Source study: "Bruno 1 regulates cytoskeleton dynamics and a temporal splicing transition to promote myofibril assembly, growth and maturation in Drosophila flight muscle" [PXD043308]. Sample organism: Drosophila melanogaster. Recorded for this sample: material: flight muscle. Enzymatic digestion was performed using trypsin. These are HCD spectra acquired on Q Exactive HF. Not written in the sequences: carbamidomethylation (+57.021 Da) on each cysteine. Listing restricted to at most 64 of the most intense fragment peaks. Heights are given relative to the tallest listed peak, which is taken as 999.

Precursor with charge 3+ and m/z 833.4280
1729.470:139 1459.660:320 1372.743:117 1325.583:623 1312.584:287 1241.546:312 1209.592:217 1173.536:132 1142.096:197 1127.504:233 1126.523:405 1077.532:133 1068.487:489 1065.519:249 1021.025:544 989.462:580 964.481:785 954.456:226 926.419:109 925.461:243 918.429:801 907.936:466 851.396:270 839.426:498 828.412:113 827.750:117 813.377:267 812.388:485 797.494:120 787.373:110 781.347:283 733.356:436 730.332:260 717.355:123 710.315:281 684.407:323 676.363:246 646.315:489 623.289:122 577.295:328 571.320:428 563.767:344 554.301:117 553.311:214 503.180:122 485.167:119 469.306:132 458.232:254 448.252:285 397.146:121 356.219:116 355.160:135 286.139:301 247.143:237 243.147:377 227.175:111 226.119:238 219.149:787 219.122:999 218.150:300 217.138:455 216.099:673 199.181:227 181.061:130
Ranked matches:
* SQNKLLIEIFADHAGQSGGGEQAK (confident, 99%)
Modifications: none | Molecular formula: C107H172N32O37 | Mass error: +2.4 ppm | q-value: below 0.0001 | Stretches of unproven order: S1-Q2, N3-K4, E8-I9, G15-Q16, G18-Q22, A23-K24
Fragment assignments: internal LL-CO 199.181 | b2 216.099 | y2 218.150 | internal LL 227.175 | internal NK 243.147 | internal LIE 356.219 | b4 458.232 | internal LLIE 469.306 | b5-H2O 553.311 | b5-NH3 554.301 | y12++ 563.767 | b5 571.320 | y7 646.315 | b6 684.407 | y15++ 730.332 | y8 733.356 | b7 797.494 | precursor-NH3+++ 827.750 | y17++ 851.396 | y18++ 907.936 | y10 918.429 | y19++ 964.481 | y11 989.462 | y20++ 1021.025 | y12 1126.523 | y22++ 1142.096 | y13 1241.546 | y14 1312.584 | b12 1372.743 | y15 1459.660